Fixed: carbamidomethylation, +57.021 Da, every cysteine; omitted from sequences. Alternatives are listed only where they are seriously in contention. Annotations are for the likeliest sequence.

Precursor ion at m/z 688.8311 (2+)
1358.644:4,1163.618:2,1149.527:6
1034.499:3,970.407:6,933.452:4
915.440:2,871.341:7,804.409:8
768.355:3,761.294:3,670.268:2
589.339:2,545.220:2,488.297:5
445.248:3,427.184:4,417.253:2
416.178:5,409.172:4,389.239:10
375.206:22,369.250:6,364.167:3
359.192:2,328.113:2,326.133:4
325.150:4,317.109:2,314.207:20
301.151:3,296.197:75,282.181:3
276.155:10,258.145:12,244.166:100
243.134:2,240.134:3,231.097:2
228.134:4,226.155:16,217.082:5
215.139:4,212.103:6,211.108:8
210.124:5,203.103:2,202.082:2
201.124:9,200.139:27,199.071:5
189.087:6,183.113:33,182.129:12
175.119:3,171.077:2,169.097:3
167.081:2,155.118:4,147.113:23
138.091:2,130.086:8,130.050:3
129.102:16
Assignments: y1-H2O (129.10); y1-NH3 (130.09); y1 (147.11); a2 (200.14); b2-H2O (210.12); b2-NH3 (211.11); b2 (228.13); y2-H2O (258.15); y2 (276.16); int. SNV (301.15); int. DSN (317.11); b3-H2O (325.15); b3-NH3 (326.13); y3 (389.24); int. DSNV (416.18); b4-NH3 (427.18); b6-H2O (670.27); y7 (804.41); b8-H2O (871.34); y8-H2O (915.44); y8 (933.45); b9-H2O (970.41); y9 (1034.50); y10 (1149.53)
Best candidate: QVDTEDSNVIEK, confident
PTMs: none
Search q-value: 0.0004
Precursor neutral mass: 1375.648 Da
Stretches of unproven order: Q1-V2, D6-V9

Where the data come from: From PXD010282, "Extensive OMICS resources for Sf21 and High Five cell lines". The study covers Spodoptera frugiperda and Trichoplusia ni. Conditions of this sample: strain: Sf21; material: cells; extract: tryptic peptides, high pH reversed-phase prefractionated; method: MaxQuant Andromeda peak list, HCD FTMS. Cleavage enzyme: trypsin. Peaks come from MaxQuant's processed lists, in which most multiply charged fragments are given as 1+.